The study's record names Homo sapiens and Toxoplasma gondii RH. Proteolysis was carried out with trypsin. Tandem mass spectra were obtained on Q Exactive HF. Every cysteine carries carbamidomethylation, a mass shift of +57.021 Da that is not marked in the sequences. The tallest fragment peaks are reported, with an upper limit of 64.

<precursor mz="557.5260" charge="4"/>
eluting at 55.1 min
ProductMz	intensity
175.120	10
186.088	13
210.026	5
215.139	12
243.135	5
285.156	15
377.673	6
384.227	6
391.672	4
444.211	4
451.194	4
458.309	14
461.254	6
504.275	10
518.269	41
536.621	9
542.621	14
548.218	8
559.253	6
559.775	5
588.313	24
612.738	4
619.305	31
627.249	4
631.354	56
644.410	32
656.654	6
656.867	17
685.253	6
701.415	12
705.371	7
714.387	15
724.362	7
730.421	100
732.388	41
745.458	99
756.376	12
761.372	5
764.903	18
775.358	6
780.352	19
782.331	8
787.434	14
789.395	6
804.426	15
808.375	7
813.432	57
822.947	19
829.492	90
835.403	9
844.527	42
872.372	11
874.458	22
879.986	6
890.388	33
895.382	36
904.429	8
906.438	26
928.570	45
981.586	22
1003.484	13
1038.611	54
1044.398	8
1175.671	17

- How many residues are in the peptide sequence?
  A total of 20 residues.

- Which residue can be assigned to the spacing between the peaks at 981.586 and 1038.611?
  Observed difference: 57.025. Matching residue: glycine (G). Residue mass: 57.021.

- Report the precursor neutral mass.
  A neutral mass of 2226.075 Da follows from (m/z − 1.00728) × 4.

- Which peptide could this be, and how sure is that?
  LEEDDPTDHHGHVTSVAVLR
Est. probability: 99%

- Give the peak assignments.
  175.120 is y1, 215.139 is a2, 243.135 is b2, 451.194 is internal-PTDH, 458.309 is y4, 542.621 is y15+++, 619.305 is y17+++, 644.410 is y6, 656.867 is y12++, 705.371 is y13-H2O++, 714.387 is y13++, 745.458 is y7, 764.903 is y14++, 804.426 is y15-H2O++, 813.432 is y15++, 844.527 is y8, 981.586 is y9, 1038.611 is y10, 1175.671 is y11
Probably mixed in: GQVVVIGATNR (2+, m/z 557.32): 186.088 is b2, 285.156 is b3, 384.227 is b4, 518.269 is y5, 631.354 is y6, 730.421 is y7, 829.492 is y8